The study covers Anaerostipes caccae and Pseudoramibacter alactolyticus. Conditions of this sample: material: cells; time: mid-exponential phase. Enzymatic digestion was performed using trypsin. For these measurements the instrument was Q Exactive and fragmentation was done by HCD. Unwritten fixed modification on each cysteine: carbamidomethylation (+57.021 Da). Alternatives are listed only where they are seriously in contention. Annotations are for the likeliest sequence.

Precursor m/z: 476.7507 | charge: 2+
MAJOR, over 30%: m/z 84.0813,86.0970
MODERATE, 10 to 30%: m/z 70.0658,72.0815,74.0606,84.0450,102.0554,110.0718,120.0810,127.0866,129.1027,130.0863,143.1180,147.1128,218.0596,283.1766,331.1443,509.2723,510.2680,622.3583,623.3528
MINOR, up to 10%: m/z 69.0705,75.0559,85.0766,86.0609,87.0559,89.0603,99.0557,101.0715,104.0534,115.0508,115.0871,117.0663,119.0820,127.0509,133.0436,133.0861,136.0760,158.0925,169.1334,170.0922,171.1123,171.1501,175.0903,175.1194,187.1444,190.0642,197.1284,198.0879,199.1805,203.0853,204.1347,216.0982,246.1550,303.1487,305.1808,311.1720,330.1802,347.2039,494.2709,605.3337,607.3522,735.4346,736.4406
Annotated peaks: 86.0970 L/I immonium | 84.0813 K-NH3 immonium | 129.1027 y(1)-H2O | 218.0596 b(2) | 147.1128 y(1) | 120.0810 F immonium | 509.2723 y(5) | 622.3583 y(6) | 74.0606 T immonium | 130.0863 y(1)-NH3 | 331.1443 b(3) | 133.0436 a(1) | 204.1347 y(2) | 303.1487 a(3) | 305.1808 y(3) | 190.0642 a(2) | 605.3337 y(6)-NH3 | 735.4346 y(7)
Call: CGIIGFTGK
Conf.: firm, 99%
Monoisotopic mass: 951.4848 Da; Precursor mass error: +2.2 ppm; Share of listed intensity explained: 48%; Bond coverage: 6 of 8; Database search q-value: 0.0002; Source protein: Glutamine--fructose-6-phosphate aminotransferase [isomerizing] (glmS, B0MBM7); Order not fixed by the main ion series: C1-G2, G5-F6